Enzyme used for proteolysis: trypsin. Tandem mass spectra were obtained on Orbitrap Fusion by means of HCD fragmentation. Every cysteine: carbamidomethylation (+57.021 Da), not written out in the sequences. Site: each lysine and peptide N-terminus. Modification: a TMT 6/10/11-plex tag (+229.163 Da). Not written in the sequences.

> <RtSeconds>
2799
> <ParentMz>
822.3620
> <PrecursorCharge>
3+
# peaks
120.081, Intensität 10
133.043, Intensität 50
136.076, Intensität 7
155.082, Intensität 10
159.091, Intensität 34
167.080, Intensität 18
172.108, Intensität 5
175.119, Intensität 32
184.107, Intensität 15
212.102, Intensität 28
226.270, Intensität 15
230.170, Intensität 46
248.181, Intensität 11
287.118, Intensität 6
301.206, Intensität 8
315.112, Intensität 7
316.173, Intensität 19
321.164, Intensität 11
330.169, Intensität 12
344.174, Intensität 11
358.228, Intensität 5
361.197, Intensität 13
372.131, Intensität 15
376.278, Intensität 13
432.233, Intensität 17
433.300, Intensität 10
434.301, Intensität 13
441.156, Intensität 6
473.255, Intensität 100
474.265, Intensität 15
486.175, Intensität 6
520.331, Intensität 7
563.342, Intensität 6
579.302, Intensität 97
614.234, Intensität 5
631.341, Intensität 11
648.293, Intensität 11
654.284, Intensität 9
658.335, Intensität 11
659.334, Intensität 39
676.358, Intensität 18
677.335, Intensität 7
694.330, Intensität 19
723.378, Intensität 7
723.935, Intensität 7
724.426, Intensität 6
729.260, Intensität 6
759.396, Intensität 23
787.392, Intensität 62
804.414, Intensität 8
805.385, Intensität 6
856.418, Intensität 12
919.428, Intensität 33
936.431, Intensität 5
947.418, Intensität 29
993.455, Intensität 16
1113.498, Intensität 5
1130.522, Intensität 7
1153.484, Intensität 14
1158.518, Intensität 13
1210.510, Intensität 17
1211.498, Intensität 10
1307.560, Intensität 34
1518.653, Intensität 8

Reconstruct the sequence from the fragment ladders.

Precursor m/z 822.3620, charge 3+, neutral mass 2464.064 Da.

y ladder, read from the C-terminal end, beginning with water plus a proton (19.018):
y1 175.119: +156.101 = R
y2 361.197: +186.078 = W
y3 432.233: +71.036 = A
y4 579.302: +147.069 = F
y5 694.330: +115.028 = perhaps D
y7 936.431: +242.101 = a gap that may be N + Q (this step gives no order)
y8 993.455: +57.024 = G
y9 1153.484: +160.029 = C(+57.02)
y10 1210.510: +57.026 = G
y11 1307.560: +97.050 = P
y13 1518.653: +211.093 = a gap that may be N + P (this step gives no order)
From the end of the y ladder to the whole peptide (MH+): 946.42 = an open gap

b series | from N-terminus | start H+ (1.007):
b1 301.206: +300.199 = A with the terminal +229.16
b2 358.228: +57.022 = G
b3 473.255: +115.027 = D
b4 659.334: +186.079 = W
b5 787.392: +128.058 = Q
b6 947.418: +160.026 = C(+57.02)
b8 1158.518: +211.100 = a gap that may be N + P (this step gives no order)

So far the sequence reads AGDWQC<gap 211.100>PGCG<gap 242.101><gap 115.028>FAWR, with masses in place of the unread parts.

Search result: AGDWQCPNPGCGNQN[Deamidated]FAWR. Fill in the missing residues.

211.100 = PN (calculated 211.096)
242.101 = NQ (calculated 242.102)
115.028 = N[Deamidated] (calculated 115.027)
Calculated mass 2464.064 Da; observed 2464.064 Da.

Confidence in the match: very high
Fragment matches: y1+ (175.119), y2+ (361.197), y3+ (432.233), y4+ (579.302), y5+ (694.330), y7+ (936.431), y8+ (993.455), y9+ (1153.484), y10+ (1210.510), y11+ (1307.560), y11++ (654.284), y13+ (1518.653), b1+ (301.206), b2+ (358.228), b3+ (473.255), b4+ (659.334), b5+ (787.392), b6+ (947.418), b8+ (1158.518), y2-NH3+ (344.174), a4+ (631.341), a5+ (759.396), a6+ (919.428), a8+ (1130.522), internal PG (155.082), internal PN-CO (184.107), internal PN (212.102), internal PGC (315.112), internal CPN (372.131), internal PGCGN (486.175), internal PGCGNQ (614.234), imm. F (120.081), imm. C(cam) (133.043), imm. W (159.091), cleaved tag (230.170)